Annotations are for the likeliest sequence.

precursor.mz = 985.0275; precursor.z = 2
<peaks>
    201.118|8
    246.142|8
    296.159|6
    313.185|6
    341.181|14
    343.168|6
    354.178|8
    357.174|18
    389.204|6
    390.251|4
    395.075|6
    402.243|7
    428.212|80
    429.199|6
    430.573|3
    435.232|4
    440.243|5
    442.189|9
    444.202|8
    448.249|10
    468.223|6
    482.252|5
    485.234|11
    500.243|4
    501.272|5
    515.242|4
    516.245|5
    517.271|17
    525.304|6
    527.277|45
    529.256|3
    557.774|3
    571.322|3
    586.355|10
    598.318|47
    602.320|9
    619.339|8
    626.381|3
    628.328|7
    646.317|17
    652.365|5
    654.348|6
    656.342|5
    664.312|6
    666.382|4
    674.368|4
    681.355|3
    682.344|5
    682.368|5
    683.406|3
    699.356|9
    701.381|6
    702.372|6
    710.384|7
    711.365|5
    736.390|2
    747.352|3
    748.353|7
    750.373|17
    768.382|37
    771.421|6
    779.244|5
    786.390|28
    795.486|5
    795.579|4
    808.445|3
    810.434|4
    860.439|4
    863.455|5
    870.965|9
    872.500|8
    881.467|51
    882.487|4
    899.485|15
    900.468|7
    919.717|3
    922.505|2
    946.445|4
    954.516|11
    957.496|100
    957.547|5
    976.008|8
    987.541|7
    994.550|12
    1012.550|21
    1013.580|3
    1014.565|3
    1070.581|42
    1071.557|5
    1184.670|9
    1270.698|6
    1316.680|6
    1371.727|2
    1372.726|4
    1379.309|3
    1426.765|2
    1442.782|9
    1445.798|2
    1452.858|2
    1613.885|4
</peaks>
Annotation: y3 at 402.243; y4 at 517.271; y5 at 646.317; y6 at 747.352; y7 at 860.439; y8 at 957.496; y9 at 1070.581; y11 at 1270.698; y12 at 1371.727; y13 at 1442.782; y14(2+) at 771.421; y16(2+) at 870.965; b3 at 357.174; b4 at 428.212; b5 at 527.277; b6 at 598.318; b7 at 699.356; b8 at 786.390; b9 at 899.485; b10 at 1012.550; y4-NH3 at 500.243; b7-H2O at 681.355; b7-NH3 at 682.344; b8-H2O at 768.382; b9-H2O at 881.467; b10-H2O at 994.550; a2 at 201.118; precursor-H2O(2+) at 976.008; internal-IQA at 313.185; y12 M+1 at 1372.726
Interpretation: DIQAVATSLLPLTEDNLR - very strong
Modified residues: none | Elemental formula: C85H145N23O30 | Mass error: -6.3 ppm | From protein: Shiftless antiviral inhibitor of ribosomal frameshifting protein homolog (SHFL, Q32L09) | Species: Bos taurus | Precursor neutral mass: 1968.040 Da

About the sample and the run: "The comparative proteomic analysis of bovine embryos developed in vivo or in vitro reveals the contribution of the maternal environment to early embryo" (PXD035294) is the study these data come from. Species of origin: Bos taurus. Recorded for this sample: material: pool of 4 embryos; time: 4-6 cell stage. The protease here was trypsin. Note that the instrument was timsTOF.